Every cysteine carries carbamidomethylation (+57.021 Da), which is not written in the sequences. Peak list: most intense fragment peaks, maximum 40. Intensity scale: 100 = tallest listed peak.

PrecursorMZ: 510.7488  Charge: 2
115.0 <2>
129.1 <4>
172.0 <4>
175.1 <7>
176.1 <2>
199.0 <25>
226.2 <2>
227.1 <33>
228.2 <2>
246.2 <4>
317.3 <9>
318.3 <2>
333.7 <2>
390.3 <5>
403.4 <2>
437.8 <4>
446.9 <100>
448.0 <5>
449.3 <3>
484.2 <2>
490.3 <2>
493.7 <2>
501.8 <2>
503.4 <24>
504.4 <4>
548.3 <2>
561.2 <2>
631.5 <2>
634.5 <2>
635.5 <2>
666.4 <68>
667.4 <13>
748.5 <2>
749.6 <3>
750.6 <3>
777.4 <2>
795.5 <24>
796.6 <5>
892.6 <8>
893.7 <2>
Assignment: GAPEYWAAR
Confidence: very strong, 99%
Modifications: none | Molecular formula: C47H65N13O13 | Calculated monoisotopic mass: 1019.4825 Da | Precursor mass error: +0.6 ppm | Bonds covered: 7 of 8 | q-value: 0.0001 | Neutral mass: 1019.483 Da | Stretches of unproven order: G1-A2
Annotation:
mz,ion
129.1,b2
175.1,y1
226.2,b3
246.2,y2
317.3,y3
333.7,y5^2
446.9,y7^2
490.3,a5
501.8,parent-18^2
503.4,y4
504.4,y4 M+1
666.4,y5
667.4,y5 M+1
795.5,y6
796.6,y6 M+1
892.6,y7
893.7,y7 M+1

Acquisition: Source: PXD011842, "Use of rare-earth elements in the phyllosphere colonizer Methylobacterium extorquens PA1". Source organism: Methylorubrum extorquens PA1. Proteolytic enzyme: trypsin. Recorded with HCD fragmentation (instrument: Orbitrap Fusion). Low-resolution MS/MS; allow 0.5 m/z on fragment masses.